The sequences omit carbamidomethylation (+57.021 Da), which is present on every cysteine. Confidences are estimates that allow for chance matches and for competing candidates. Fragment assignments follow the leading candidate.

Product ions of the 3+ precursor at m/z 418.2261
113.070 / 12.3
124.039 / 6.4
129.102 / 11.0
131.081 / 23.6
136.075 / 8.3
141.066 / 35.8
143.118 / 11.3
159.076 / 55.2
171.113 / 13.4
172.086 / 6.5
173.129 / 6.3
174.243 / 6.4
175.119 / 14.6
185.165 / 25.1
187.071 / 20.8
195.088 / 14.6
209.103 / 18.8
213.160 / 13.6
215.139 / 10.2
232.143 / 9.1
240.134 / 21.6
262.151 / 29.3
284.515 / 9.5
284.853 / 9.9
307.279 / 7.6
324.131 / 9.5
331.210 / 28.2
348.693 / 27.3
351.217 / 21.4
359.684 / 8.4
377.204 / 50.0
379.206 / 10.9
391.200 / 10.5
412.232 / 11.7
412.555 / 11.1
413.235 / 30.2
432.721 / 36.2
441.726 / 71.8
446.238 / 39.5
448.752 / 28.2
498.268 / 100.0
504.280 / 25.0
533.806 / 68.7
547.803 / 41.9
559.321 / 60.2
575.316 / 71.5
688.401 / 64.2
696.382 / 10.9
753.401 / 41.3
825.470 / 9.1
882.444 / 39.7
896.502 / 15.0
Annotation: 498.268 [y9^2]; 441.726 [y8^2]; 559.321 [y5]; 159.076 [b2]; 377.204 [y7^2]; 547.803 [y10^2]; 753.401 [y7]; 882.444 [y8]; 446.238 [y4]; 432.721 [y8-H2O^2]; 141.066 [b2-H2O]; 331.210 [y3]; 348.693 [y6^2]; 185.165 [internal-VL-CO]; 131.081 [a2]; 240.134 [b3-H2O]; 195.088 [internal-GH]; 175.119 [y1]; 213.160 [internal-VL]; 412.555 [p-NH3^3]; 696.382 [y6]; 324.131 [internal-EGH]; 232.143 [y2]
Top hit: GTVLEGHLDVGR (confidence 99%)
Modified residues: none
Calculated mass: 1251.6571 Da
Precursor mass error: -0.5 ppm
Matched intensity: 58%
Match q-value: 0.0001
From protein: Translation initiation factor IF-2 (infB, A0A0D8FYI4)
Protein positions: 594-605
Neutral mass: 1251.656 Da
Further peaks fit a co-eluting peptide: GEGIAHIALESR, 3+, precursor 418.23. Ions: 187.071 [b2]; 262.151 [y2]; 504.280 [y4]; 575.316 [y5]; 688.401 [y6]; 896.502 [y8]

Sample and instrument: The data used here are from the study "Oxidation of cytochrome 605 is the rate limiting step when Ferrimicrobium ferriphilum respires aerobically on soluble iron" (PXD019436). This sample is of Ferrimicrobium acidiphilum DSM 19497 origin. Sample details: strain: DSM 19497; material: cells. Proteolysis was carried out with trypsin. The peptide ions were fragmented by HCD; the mass spectrometer was Orbitrap Fusion.